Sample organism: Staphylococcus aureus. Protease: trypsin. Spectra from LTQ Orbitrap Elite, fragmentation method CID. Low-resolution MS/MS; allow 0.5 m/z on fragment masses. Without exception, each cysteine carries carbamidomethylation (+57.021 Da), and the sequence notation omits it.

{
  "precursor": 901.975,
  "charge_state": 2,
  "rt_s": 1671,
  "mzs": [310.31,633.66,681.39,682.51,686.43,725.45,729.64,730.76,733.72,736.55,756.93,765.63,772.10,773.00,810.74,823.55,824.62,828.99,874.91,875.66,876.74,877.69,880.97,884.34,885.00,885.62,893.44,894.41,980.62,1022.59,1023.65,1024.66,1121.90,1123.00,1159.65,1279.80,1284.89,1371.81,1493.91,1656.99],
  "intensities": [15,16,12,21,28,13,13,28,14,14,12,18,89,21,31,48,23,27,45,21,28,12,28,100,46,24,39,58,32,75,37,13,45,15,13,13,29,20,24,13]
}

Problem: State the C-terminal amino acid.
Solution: The residue is lysine (K).

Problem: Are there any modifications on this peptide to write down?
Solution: Negative.

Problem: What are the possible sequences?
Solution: FIGNSYVKAGQNTLYK [99%]

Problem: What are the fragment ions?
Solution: 310.31 y2, 823.55 y7, 894.41 y8, 1022.59 y9, 1121.90 y10, 1284.89 y11, 1371.81 y12, 686.43 y12^2, 772.10 y14^2, 682.51 b6, 980.62 b9, 1279.80 b12, 1493.91 b14, 1656.99 b15, 893.44 precursor-18^2, 824.62 y7+i, 1023.65 y9+i, 1123.00 y10+i

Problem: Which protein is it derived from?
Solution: Bifunctional autolysin (atl, P0C5Z8), residues 1193 to 1208; the same sequence is also encoded elsewhere (other genes: 16).

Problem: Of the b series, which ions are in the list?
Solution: b6, b9, b12, b14 and b15.